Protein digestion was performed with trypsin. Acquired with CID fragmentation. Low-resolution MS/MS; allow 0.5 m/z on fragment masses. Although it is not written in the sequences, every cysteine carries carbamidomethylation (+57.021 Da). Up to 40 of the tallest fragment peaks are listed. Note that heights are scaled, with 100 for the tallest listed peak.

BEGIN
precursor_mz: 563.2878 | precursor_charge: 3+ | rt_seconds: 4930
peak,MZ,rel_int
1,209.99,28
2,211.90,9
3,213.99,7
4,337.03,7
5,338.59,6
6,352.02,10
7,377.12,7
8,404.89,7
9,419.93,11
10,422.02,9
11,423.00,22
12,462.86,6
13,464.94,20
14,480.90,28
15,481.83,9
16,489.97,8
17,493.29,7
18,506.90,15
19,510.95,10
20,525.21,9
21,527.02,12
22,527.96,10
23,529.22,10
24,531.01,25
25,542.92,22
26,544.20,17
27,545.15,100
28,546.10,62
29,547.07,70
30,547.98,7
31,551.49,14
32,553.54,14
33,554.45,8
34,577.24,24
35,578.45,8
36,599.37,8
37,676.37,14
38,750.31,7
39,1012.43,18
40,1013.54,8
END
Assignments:
a3: 213.99
y6++: 338.59
y3: 377.12
b8++: 422.02
y9++: 480.90
b10++: 506.90
y10++: 545.15
b11-H2O++: 547.07
y5: 577.24
b6: 599.37
y6: 676.37
y14-H2O++: 750.31
b10: 1012.43
b10 isotope: 1013.54
Call: GLAEDIENGLVSLDSR (highly likely)
Mods: none
Error: -0.5 ppm
Intensity explained: 46%
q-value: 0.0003
Residues the ladder does not order: G1-I6, G9-L10, S12-L13, D14-R16